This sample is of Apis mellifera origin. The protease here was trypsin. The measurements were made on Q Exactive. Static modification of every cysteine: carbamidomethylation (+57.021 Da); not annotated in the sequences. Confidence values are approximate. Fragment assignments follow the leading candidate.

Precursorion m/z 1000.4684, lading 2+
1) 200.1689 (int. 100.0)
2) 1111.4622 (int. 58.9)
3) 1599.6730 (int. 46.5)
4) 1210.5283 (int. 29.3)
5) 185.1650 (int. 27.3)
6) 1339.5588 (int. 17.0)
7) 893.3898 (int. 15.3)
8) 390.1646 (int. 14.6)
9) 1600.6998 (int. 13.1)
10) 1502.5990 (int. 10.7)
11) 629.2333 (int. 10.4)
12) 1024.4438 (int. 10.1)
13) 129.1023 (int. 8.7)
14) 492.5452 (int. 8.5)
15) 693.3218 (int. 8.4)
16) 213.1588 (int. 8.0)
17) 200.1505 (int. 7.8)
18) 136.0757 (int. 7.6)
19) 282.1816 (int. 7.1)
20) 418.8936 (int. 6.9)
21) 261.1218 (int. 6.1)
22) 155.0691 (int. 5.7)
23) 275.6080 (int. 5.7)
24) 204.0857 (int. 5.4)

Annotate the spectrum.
{"y5": 693.3218, "y7": 893.3898, "y8": 1024.4438, "y9": 1111.4622, "y10": 1210.5283, "y11": 1339.5588, "y13": 1599.6730, "b2": 213.1588, "b3-H2O": 282.1816, "a2": 185.1650, "int(PY)": 261.1218, "int(PYE)": 390.1646, "immonium Y": 136.0757}

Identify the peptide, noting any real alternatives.
IVSTPYEVSMAENIMCR, 0.99

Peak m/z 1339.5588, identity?
m/z: 1339.5588 | Ion: y11 | Description: the last 11 residues (EVSMAENIMCR), charge 1+

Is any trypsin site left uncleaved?
None were missed.

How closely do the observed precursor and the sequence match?
The computed m/z is 1000.4679; the error is therefore +0.5 ppm.